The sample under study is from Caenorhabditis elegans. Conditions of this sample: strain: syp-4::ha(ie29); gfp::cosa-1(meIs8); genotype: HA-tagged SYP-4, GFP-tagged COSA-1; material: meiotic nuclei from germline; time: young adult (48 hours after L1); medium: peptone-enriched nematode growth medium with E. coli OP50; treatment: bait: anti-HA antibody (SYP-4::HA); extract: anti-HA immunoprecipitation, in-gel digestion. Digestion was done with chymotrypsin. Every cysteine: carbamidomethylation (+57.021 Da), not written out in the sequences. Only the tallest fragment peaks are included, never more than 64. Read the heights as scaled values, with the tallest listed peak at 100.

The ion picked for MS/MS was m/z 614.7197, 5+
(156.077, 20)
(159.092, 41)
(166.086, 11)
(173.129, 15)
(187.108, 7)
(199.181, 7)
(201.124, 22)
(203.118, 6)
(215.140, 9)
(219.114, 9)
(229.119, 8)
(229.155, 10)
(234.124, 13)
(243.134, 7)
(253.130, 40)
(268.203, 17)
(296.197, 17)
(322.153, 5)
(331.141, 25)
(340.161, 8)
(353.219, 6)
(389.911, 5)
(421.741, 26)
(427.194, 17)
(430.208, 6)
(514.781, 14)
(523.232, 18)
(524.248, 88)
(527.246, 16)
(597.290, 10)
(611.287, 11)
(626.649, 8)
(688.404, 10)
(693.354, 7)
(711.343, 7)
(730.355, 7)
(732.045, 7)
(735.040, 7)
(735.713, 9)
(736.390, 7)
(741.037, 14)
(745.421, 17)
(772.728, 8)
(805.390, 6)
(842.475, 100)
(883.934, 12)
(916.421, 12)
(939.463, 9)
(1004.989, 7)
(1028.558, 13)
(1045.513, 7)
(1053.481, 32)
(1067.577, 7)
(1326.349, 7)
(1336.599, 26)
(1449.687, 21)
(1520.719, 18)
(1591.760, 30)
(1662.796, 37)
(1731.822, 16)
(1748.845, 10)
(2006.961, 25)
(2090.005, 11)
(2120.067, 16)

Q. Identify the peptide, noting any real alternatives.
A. KAEGCEVAAHPADIAAASKEIITVLPSSPH
Est. probability: 0.99

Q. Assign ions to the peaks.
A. y1 at 156.077, int TV-CO at 173.129, int TV at 201.124, int IT at 215.140, int EV at 229.119, int EI at 243.134, y2 at 253.130, y3-H2O at 322.153, y3 at 340.161, y4 at 427.194, y5 at 524.248, b10++ at 527.246, b12++ at 611.287, b19+++ at 626.649, b9 at 916.421, b19++ at 939.463, b10 at 1053.481, b13 at 1336.599, b14 at 1449.687, b15 at 1520.719, b16 at 1591.760, b17 at 1662.796, b18-H2O at 1731.822, b20 at 2006.961, b21 at 2120.067

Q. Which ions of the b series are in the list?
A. b9, b10, b12, b13, b14, b15, b16, b17, b19, b20 and b21.